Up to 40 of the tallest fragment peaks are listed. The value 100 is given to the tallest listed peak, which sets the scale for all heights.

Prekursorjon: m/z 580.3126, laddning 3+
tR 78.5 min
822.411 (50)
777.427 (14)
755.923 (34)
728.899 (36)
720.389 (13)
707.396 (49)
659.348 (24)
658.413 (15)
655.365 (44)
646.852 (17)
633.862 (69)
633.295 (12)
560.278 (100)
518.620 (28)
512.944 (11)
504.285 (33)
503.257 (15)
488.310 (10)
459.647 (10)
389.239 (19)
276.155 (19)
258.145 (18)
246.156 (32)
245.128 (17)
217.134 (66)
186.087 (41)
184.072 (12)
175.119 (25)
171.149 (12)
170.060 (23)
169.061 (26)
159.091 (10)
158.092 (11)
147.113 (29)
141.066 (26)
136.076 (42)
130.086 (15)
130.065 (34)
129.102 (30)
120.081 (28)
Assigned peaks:
imm. F	120.081
y1-18	129.102
y1-17	130.086
y1	147.113
a2	158.092
b2-17	169.061
b2	186.087
y2-18	258.145
y2	276.155
y3	389.239
y4	488.310
y15(3+)	518.620
y13-17(2+)	646.852
y13(2+)	655.365
y6	658.413
y14-17(2+)	720.389
y14(2+)	728.899
y15(2+)	777.427
Proposed peptide: ANPFGGASHAK[Carbamyl]GIVLEK
Certainty: favoured, 75%
Competing matches: another sequence or form - outside chance, 25%
Precursor neutral mass: 1737.916 Da

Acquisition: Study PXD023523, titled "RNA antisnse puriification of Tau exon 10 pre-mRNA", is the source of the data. Source organism: Homo sapiens. Sample details: strain: SH-SY5Y; material: cells; genotype: stably expressing Tau minigene; treatment: GAPDH mRNA probe pull-down (control); extract: RNA antisense purification after UV crosslinking. Digestion: trypsin. Spectra from Q Exactive HF, fragmentation method HCD.